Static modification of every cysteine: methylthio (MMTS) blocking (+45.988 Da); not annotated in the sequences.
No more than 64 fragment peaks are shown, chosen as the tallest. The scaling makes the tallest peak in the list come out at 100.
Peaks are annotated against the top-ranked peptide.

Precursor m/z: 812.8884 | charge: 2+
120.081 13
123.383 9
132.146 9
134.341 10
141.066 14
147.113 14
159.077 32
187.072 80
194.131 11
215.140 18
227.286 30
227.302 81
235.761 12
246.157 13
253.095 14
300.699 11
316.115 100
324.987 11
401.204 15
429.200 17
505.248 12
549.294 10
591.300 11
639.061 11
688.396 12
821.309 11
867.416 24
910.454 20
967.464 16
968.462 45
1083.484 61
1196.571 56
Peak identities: 147.11: y1 +K, 591.30: y5, 867.42: y7 +FE, 968.46: y8 +T, 1083.48: y9 +D, 1196.57: y10 +L, 187.07: b2 +GE, 316.12: b3 +E, 429.20: b4 +I, 159.08: a2, 401.20: a4, 120.08: imm(F)
Ranked matches:
- GEEILDTFEESEVK (confidence 0.90)
Mods: none | Formula: C70H109N15O29 | Error: +6.6 ppm | Explained intensity: 58% | Bond coverage: 8 of 13 | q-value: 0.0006 | Neutral mass: 1623.762 Da | Order taken from the database: G1-E2, F8-E9, E10-V13

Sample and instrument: The sample derives from Arabidopsis thaliana. Sample conditions: strain: Col-0; material: seedlings, 7-day-old; extract: streptavidin pull-down of biotinylated proteins, on-bead trypsin digest. Cleavage enzyme: trypsin. Instrument: Orbitrap Exploris 480 (fragmentation by HCD).